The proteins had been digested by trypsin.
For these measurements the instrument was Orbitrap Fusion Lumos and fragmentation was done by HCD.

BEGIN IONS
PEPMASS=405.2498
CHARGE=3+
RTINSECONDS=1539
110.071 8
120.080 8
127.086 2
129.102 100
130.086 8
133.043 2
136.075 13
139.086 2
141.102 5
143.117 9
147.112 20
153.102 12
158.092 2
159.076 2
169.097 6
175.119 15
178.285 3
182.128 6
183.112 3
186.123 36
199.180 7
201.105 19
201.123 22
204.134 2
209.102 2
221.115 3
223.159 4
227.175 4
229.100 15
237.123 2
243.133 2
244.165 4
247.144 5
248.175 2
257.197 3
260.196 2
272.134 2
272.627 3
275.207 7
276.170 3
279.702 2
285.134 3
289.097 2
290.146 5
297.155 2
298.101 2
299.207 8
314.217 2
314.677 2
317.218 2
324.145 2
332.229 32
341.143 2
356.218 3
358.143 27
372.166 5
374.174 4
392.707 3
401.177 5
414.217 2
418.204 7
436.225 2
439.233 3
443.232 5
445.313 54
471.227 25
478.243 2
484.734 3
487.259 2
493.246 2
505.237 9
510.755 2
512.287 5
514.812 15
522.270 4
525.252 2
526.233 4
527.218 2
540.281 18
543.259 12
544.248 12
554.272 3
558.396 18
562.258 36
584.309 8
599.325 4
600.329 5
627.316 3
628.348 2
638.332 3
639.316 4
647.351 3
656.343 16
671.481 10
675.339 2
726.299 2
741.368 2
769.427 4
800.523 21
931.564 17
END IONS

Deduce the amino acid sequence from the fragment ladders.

Since the precursor at m/z 405.2498 has charge 3+, its neutral mass is 1212.728 Da.

For the y series, read from the C-terminus and start from water plus a proton (19.018):
y1 147.112: +128.094 = K
y2 275.207: +128.095 = K
y3 332.229: +57.022 = G
y4 445.313: +113.084 = L/I
y5 558.396: +113.083 = L/I
y6 671.481: +113.085 = L/I
y7 800.523: +129.042 = E
y8 931.564: +131.041 = M
From the final y ion to the full peptide (MH+): 282.17 = a gap, not read here

b series, N-terminal residue first, counted from a proton (1.007):
b2 186.123: +185.116 = a gap that could be G + K
b4 414.217: +228.094 = a gap that could be D + L/I, or E + V, or M + P, or N + N
b5 543.259: +129.042 = E
b6 656.343: +113.084 = L/I
b7 769.427: +113.084 = L/I

Given the precursor mass, the b ion at 186.123 and the y ion at 931.564 break bonds that are 97.06 apart: P

Sequence with mass gaps: [gap 185.116]PMELLLGKK. L = Leu or Ile.

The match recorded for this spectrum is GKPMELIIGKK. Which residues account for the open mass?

GK accounts for the 185.116 gap (calc. 185.116).
Whole peptide: calculated 1212.726 Da, measured 1212.728.

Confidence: confident, 99%
Fragment ions: 129.102 is y1-H2O, 130.086 is y1-NH3, 147.112 is y1, 169.097 is b2-NH3, 186.123 is b2, 223.159 is y4^2, 257.197 is y2-H2O, 272.134 is b5^2, 275.207 is y2, 279.702 is y5^2, 299.207 is int(IGK), 314.217 is y3-H2O, 332.229 is y3, 356.218 is int(ELI), 358.143 is int(PME), 374.174 is int(MEL), 414.217 is b4, 445.313 is y4, 471.227 is int(PMEL), 487.259 is int(MELI), 514.812 is y9^2, 525.252 is b5-H2O, 526.233 is b5-NH3, 543.259 is b5, 558.396 is y5, 584.309 is int(PMELI), 628.348 is a6, 638.332 is b6-H2O, 639.316 is b6-NH3, 656.343 is b6, 671.481 is y6, 769.427 is b7, 800.523 is y7, 931.564 is y8